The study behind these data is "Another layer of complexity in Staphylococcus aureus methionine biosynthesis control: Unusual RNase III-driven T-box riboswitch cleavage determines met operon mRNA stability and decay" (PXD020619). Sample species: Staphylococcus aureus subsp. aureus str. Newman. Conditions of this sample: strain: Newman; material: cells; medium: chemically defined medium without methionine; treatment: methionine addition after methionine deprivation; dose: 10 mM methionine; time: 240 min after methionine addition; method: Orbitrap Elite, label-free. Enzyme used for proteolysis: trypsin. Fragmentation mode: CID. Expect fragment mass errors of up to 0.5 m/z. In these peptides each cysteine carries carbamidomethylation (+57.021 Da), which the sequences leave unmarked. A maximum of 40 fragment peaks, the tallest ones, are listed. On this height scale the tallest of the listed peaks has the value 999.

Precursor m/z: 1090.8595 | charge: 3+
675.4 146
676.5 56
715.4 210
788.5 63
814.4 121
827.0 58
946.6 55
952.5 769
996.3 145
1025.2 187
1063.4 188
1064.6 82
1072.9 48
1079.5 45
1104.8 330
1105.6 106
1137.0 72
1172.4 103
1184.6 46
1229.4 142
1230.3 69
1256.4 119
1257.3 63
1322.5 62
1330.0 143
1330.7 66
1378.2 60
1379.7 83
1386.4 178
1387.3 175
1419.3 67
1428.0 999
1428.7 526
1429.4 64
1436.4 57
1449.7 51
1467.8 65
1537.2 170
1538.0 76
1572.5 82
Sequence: KGNTVLFTSDSRPTMSGNFEYIYNEMLR
Posterior probability: 60%
Other contenders: none in contention
Fragment ions: y18^2+ (1104.8) | y21^2+ (1256.4) | y22^2+ (1330.0) | y23^2+ (1386.4) | b10 (1063.4)